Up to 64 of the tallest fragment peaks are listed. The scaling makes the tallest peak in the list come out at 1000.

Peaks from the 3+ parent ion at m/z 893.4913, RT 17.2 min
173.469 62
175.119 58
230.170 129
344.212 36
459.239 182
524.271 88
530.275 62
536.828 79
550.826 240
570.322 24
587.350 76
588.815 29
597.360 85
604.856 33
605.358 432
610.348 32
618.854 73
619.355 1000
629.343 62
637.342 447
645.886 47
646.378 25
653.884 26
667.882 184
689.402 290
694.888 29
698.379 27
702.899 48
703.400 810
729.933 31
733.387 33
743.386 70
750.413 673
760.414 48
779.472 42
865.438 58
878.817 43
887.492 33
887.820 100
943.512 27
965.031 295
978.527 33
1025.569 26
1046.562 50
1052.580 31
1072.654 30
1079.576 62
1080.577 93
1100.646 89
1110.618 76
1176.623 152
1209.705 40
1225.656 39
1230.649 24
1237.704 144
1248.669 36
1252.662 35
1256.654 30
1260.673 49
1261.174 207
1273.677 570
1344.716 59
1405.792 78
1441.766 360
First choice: (+229.16)-NDAVNK(+229.16)HPAPPTIDYPLTTR (99%)
Theoretical neutral mass: 2677.4593 Da
Matched intensity: 77%
Backbone bonds with an ion: 16 of 19
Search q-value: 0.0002
Protein match: Uncharacterized protein (CTHT_0013550, G0S1G8)
Protein positions: 8-27
Species: Chaetomium thermophilum
Observed mass: 2677.452 Da
Stretches of unproven order: P16-T19
Ion assignments: y1 175.12; cleaved tag 230.17; b1 344.21; b2 459.24; internal PPTID 524.27; b3 530.28; b6++ 550.83; y5-NH3 570.32; y5 587.35; y10++ 588.82; b7-H2O++ 610.35; b7++ 619.36; b4 629.34; y11++ 637.34; b8++ 667.88; b9-NH3++ 694.89; b9++ 703.40; y6-NH3 733.39; b5 743.39; y6 750.41; y7 865.44; parent-H2O+++ 887.49; parent-NH3+++ 887.82; b14++ 965.03; y8 978.53; y16++ 1025.57; b15++ 1046.56; a6 1072.65; y9 1079.58; b6 1100.65; y18++ 1110.62; y10 1176.62; a7 1209.71; b7 1237.70; y11-NH3 1256.65; y11 1273.68; y12 1344.72; b9 1405.79; y13 1441.77

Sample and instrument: The sample under study is from Thermochaetoides thermophila. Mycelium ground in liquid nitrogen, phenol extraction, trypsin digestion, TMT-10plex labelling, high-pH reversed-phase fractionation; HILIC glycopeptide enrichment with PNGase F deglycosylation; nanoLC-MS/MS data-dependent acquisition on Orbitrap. Peptides were produced with trypsin as the protease. Instrument used: Q Exactive Plus. Fragmentation used: HCD.